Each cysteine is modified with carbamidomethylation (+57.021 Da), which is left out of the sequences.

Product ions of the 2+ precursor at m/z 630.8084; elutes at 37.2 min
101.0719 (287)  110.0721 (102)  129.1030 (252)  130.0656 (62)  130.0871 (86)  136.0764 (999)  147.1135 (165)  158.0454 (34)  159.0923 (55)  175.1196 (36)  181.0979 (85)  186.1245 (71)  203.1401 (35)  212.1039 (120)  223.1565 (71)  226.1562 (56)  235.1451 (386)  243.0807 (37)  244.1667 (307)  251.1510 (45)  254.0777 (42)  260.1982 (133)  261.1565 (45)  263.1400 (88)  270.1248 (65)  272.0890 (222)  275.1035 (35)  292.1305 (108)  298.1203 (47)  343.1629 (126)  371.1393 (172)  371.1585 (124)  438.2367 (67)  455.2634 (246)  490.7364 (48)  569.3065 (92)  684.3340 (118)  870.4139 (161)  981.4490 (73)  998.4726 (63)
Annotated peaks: y1 +K 147.1135 | y2 +P 244.1667 | y4 +PN 455.2634 | y5 +N 569.3065 | y6 +D 684.3340 | y7 +W 870.4139 | y8 +Q 998.4726 | b2 +VY 263.1400 | y1-H2O 129.1030 | y1-NH3 130.0871 | y2-H2O 226.1562 | y4-NH3 438.2367 | y8-NH3 981.4490 | y8-H2O 2+ 490.7364 | a2 235.1451 | internal NP 212.1039 | internal YQ 292.1305 | immonium Q 101.0719 | immonium Y 136.0764 | immonium W 159.0923
ID: VYQWDNPNPK
Confidence in the match: 99%
Mods: none | Error: +6.9 ppm | Protein's organism: Equus caballus | Measured neutral mass: 1259.602 Da

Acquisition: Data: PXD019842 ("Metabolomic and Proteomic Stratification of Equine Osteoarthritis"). In terms of species, the sample is from Equus caballus. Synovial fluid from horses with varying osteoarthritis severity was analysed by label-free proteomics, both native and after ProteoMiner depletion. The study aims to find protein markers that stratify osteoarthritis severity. The sample: material: synovial fluid; extract: ProteoMiner depleted. Peptides were produced with trypsin as the protease. Spectra were acquired on Q Exactive.